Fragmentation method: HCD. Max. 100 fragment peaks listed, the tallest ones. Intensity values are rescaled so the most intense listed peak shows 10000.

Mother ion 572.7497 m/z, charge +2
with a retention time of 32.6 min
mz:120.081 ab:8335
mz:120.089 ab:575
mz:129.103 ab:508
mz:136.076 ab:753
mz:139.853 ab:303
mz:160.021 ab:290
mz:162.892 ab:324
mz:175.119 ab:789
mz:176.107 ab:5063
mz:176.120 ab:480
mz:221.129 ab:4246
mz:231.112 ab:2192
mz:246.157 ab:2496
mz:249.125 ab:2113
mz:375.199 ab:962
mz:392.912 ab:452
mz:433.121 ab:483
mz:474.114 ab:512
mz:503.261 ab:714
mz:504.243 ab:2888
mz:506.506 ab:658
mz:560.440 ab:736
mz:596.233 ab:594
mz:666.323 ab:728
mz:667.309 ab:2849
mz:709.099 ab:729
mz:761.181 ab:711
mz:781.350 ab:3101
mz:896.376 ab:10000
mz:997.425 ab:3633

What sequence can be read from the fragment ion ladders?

Neutral precursor mass: 1143.485 Da, from m/z 572.7497 at charge 2+.

y ions: C-terminus first, starting mass water plus a proton (19.018):
y1 175.119: +156.101 = R
y2 246.157: +71.038 = A
y3 375.199: +129.042 = perhaps E
y4 504.243: +129.044 = E
y5 667.309: +163.066 = Y
y6 781.350: +114.041 = N
y7 896.376: +115.026 = D
y8 997.425: +101.049 = T
From the final y ion to the full peptide (MH+): 147.07 = F

So far the sequence reads FTDNYE[gap 129.042]AR, with masses in place of the unread parts.

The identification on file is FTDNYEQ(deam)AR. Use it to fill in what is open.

The gap of 129.042 is Q(deam), calculated 129.043.
Its calculated mass is 1143.483 Da, and the precursor gives 1143.485.

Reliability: almost certain, 99%
Peaks accounted for: {"120.08": "immonium F", "136.08": "immonium Y", "175.12": "y_1", "221.13": "a_2", "231.11": "b_2-H2O", "246.16": "y_2", "249.13": "b_2", "375.20": "y_3", "504.24": "y_4", "667.31": "y_5", "781.35": "y_6", "896.38": "y_7", "997.43": "y_8"}